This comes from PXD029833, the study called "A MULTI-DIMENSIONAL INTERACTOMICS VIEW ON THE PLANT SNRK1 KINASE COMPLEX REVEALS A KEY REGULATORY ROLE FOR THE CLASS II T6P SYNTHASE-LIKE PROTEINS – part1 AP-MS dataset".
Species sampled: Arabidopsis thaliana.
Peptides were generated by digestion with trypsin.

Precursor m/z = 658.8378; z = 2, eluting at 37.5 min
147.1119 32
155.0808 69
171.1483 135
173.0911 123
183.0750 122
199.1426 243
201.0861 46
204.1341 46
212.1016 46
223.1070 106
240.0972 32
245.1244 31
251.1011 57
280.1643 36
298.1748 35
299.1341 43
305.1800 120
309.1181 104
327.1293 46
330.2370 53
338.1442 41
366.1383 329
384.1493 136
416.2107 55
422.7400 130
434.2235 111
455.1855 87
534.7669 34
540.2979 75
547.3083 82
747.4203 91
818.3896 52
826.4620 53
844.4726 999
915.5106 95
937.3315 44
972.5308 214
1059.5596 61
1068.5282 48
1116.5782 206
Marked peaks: y1 +K 147.1119, y2 +G 204.1341, y3 +T 305.1800, y4 +E 434.2235, y5 +L 547.3083, y7 +SL 747.4203, y8 +P 844.4726, y8²⁺ 422.7400, y9 +A 915.5106, y10 +G 972.5308, y11 +S 1059.5596, y12 +G 1116.5782, b2 +EA 201.0861, y4-H2O 416.2107, y8-H2O 826.4620, b2-H2O 183.0750, b3-H2O 240.0972, b4-H2O 327.1293, b5-H2O 384.1493, b6-H2O 455.1855, a2 173.0911, internal PSL-H2O 280.1643, internal PSL 298.1748, internal PSLLE 540.2979
Suggested sequence: EAGSGAPSLLETGK
Confidence in the match: very strong
Also possible: none
Precursor mass error: -0.7 ppm
Backbone bonds with an ion: 11 of 13
Measured neutral mass: 1315.661 Da
Order not shown by the fragments: E1-A2, S8-L9